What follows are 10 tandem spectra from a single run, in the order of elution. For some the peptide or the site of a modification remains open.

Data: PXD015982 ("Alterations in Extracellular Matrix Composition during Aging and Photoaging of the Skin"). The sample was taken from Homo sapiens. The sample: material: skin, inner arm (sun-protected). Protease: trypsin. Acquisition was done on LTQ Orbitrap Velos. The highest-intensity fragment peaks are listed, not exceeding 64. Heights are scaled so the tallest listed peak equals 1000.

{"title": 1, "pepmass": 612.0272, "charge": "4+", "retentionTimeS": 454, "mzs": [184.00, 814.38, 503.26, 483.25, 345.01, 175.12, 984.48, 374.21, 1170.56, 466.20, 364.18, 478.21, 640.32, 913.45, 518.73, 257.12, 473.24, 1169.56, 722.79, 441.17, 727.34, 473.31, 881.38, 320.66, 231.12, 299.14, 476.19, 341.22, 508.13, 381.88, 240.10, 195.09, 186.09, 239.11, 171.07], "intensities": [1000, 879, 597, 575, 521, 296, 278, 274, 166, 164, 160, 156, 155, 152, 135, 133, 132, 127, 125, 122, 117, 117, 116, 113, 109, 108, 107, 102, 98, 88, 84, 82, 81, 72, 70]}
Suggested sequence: QSGTHHTESSSHGQAVSSHEQAR (90%)
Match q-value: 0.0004
Protein: Filaggrin (FLG, P20930)
Protein positions: 1328-1350
Observed mass: 2444.080 Da
Annotated peaks: 814.38 -> y7, 503.26 -> y4, 175.12 -> y1, 984.48 -> y9, 374.21 -> y3, 1170.56 -> y11 isotope, 466.20 -> int. HEQA, 364.18 -> y6 2+, 640.32 -> y5, 913.45 -> y8, 257.12 -> int. GQA, 1169.56 -> y11, 722.79 -> b14-NH3 2+, 441.17 -> int. SSHE, 727.34 -> y6, 320.66 -> y5 2+, 195.09 -> int. HG, 186.09 -> int. GQ, 239.11 -> int. TH

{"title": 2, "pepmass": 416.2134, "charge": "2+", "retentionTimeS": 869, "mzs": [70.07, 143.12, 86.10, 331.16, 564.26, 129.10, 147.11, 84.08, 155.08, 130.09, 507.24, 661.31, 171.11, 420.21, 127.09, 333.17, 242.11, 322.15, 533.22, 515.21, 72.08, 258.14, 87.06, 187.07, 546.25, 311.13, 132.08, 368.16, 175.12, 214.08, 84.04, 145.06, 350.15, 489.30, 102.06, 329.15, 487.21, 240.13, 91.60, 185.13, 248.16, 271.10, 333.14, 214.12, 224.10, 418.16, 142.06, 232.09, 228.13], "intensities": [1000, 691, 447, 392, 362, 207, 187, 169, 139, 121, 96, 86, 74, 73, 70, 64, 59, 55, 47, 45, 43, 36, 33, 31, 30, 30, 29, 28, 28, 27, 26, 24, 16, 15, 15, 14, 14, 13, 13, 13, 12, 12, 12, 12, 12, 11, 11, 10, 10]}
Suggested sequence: GLPGSSGEK (99%)
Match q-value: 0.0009
Protein: Collagen alpha-3(VI) chain (COL6A3, P12111)
Protein positions: 2122-2130
Observed mass: 830.412 Da
Annotated peaks: 70.07 -> imm(P), 143.12 -> a2, 86.10 -> imm(L/I), 331.16 -> y7 2+, 564.26 -> y6, 129.10 -> y1-H2O, 147.11 -> y1, 84.08 -> imm(K-NH3), 155.08 -> int. PG, 130.09 -> y1-NH3, 507.24 -> y5, 661.31 -> y7, 171.11 -> b2, 420.21 -> y4, 127.09 -> int. PG-CO, 333.17 -> y3, 242.11 -> int. PGS, 322.15 -> y7-H2O 2+, 515.21 -> int. PGSSGE, 258.14 -> y2-H2O, 187.07 -> int. GE, 546.25 -> y6-H2O, 214.08 -> int. GSS-H2O, 84.04 -> imm(E-H2O), 145.06 -> int. GS, 102.06 -> imm(E), 329.15 -> int. PGSS, 224.10 -> int. PGS-H2O, 232.09 -> int. GSS

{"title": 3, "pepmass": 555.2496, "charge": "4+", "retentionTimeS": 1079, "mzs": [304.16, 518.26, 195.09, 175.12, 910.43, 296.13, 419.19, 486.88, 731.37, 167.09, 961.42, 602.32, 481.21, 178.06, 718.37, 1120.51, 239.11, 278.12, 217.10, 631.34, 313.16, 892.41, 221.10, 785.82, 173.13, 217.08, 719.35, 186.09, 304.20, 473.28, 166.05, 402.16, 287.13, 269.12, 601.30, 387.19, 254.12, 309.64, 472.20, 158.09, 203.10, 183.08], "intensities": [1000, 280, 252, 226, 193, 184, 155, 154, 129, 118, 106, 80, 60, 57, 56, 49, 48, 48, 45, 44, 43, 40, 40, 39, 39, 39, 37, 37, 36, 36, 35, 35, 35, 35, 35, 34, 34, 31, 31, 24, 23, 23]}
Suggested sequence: GHTHGQAGSQHGESESIVDER (99%)
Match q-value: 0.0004
Protein: Filaggrin-2 (FLG2, Q5D862)
Protein positions: 1823-1843
Observed mass: 2216.969 Da
Annotated peaks: 304.16 -> y2, 518.26 -> y4, 195.09 -> b2, 175.12 -> y1, 296.13 -> b3, 419.19 -> y3, 167.09 -> a2, 961.42 -> b10, 481.21 -> b10 2+, 718.37 -> y6, 1120.51 -> y10, 239.11 -> int. HT, 278.12 -> b3-H2O, 217.10 -> b4 2+, 631.34 -> y5, 221.10 -> int. HT-H2O, 785.82 -> b16-NH3 2+, 217.08 -> int. ES, 186.09 -> int. GQ, 402.16 -> y3-NH3, 287.13 -> y2-NH3, 309.64 -> b6 2+, 472.20 -> b5-H2O, 158.09 -> y1-NH3

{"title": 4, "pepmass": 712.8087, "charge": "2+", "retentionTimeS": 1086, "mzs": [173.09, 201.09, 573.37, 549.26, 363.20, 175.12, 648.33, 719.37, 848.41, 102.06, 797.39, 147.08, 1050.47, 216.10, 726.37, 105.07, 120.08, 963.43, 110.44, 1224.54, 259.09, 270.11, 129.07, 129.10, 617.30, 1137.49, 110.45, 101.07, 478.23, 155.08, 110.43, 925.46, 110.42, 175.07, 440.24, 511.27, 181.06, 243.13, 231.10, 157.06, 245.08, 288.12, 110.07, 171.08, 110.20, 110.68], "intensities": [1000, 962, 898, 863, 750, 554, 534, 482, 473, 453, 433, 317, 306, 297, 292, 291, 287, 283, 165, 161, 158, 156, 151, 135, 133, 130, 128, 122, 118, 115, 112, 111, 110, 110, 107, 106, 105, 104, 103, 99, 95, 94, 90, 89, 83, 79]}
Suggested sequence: AESSSDEAVADTSR (99%)
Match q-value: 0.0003
Protein: Laminin subunit alpha-4 (LAMA4, Q16363)
Protein positions: 683-696
Observed mass: 1423.603 Da
Annotated peaks: 173.09 -> a2, 201.09 -> b2, 549.26 -> y5, 363.20 -> y3, 175.12 -> y1, 648.33 -> y6, 719.37 -> y7, 848.41 -> y8, 102.06 -> imm(E), 147.08 -> int. SS-CO, 1050.47 -> y10, 963.43 -> y9, 1224.54 -> y12, 270.11 -> b3-H2O, 1137.49 -> y11, 478.23 -> y4, 175.07 -> int. SS, 157.06 -> int. SS-H2O, 245.08 -> int. DE, 288.12 -> b3

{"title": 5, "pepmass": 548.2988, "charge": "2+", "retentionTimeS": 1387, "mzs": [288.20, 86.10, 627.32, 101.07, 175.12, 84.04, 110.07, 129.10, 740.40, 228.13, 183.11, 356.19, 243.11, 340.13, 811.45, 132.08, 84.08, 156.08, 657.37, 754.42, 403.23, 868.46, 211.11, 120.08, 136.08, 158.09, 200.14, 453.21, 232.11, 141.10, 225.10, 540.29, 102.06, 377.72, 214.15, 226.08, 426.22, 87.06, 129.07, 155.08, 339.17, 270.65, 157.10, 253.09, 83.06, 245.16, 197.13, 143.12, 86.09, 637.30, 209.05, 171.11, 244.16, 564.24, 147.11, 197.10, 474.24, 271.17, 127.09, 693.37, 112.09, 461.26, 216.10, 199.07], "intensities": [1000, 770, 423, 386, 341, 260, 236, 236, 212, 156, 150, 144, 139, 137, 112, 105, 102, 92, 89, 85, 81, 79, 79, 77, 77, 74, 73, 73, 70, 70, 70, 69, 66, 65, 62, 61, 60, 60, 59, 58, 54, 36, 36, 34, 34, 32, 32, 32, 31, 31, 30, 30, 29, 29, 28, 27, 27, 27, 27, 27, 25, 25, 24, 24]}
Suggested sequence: LNQISHDIR (99%)
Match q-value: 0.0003
Protein: Arachidonate 12-lipoxygenase, 12R-type (ALOX12B, O75342)
Protein positions: 669-677
Observed mass: 1094.583 Da
Annotated peaks: 288.20 -> y2, 86.10 -> imm(L/I), 627.32 -> y5, 101.07 -> imm(Q), 175.12 -> y1, 84.04 -> imm(Q-NH3), 110.07 -> imm(H), 740.40 -> y6, 228.13 -> b2, 356.19 -> b3, 243.11 -> int. NQ, 340.13 -> int. SHD, 403.23 -> y3, 868.46 -> y7, 211.11 -> b2-NH3, 158.09 -> y1-NH3, 200.14 -> a2, 453.21 -> int. ISHD, 225.10 -> int. SH, 540.29 -> y4, 426.22 -> y7-NH3 2+, 87.06 -> imm(N), 339.17 -> b3-NH3, 270.65 -> y4 2+, 253.09 -> int. HD, 197.10 -> int. SH-CO, 271.17 -> y2-NH3, 693.37 -> b6, 112.09 -> imm(R-NH3)

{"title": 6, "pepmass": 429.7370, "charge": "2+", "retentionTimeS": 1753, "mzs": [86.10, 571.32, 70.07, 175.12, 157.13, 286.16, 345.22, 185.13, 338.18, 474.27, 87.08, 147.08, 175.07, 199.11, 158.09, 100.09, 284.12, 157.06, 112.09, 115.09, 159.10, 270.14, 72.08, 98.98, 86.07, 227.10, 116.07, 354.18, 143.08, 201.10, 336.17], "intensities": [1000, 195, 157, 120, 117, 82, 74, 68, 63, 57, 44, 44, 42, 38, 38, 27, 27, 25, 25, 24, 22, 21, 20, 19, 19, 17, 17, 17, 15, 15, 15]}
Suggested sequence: no peptide assigned
Observed mass: 857.459 Da

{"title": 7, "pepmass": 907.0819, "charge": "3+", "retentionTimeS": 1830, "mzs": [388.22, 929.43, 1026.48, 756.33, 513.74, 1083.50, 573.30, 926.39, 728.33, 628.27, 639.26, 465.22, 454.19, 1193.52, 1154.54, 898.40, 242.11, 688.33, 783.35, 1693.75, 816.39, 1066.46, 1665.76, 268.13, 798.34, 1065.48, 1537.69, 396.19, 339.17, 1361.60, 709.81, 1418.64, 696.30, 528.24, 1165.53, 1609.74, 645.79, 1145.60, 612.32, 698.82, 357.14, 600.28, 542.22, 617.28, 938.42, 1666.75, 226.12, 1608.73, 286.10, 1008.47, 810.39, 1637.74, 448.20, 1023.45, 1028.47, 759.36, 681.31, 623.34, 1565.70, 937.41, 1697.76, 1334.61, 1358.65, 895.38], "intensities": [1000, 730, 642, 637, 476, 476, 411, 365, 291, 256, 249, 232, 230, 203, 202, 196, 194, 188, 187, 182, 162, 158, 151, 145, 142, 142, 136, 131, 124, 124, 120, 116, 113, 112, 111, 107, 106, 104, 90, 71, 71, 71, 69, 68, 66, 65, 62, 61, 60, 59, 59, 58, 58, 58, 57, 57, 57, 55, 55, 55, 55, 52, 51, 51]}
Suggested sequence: unknown
Observed mass: 2718.224 Da

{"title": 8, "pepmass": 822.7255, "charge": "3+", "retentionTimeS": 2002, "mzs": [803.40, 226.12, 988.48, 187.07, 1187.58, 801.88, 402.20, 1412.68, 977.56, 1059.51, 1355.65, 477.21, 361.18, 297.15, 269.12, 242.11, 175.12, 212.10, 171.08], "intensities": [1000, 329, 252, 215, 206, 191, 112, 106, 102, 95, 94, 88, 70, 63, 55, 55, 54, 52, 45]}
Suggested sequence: not identified
Observed mass: 2465.155 Da

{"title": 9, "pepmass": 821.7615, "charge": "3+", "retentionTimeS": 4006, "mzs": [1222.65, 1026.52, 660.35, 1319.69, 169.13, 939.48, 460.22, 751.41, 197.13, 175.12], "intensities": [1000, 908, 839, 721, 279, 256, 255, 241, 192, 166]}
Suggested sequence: LQAM(ox)WGQSLLPPVSTSFTTGGLR (90%)
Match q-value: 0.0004
Protein: Tenascin-X (TNXB, P22105)
Protein positions: 4001-4023
Observed mass: 2462.263 Da
Annotated peaks: 1222.65 -> y12, 1026.52 -> y10, 660.35 -> y13 2+, 1319.69 -> y13, 169.13 -> int. PV-CO, 939.48 -> y9, 460.22 -> b4, 751.41 -> y7, 197.13 -> int. PV, 175.12 -> y1

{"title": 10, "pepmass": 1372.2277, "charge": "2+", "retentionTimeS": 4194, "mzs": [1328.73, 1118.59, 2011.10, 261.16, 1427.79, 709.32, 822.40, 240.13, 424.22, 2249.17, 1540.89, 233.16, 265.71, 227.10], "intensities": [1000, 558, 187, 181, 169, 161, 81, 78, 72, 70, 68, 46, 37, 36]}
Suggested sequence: LFYAPAAGGPEELVPIPGNTNYAILR (90%)
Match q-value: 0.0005
Protein: Collagen alpha-1(XII) chain (COL12A1, Q99715)
Protein positions: 1876-1901
Observed mass: 2742.441 Da
Annotated peaks: 1328.73 -> y12, 1118.59 -> y10, 261.16 -> b2, 1427.79 -> y13, 240.13 -> int. APA, 424.22 -> b3, 2249.17 -> y22, 1540.89 -> y14, 233.16 -> a2, 227.10 -> int. PE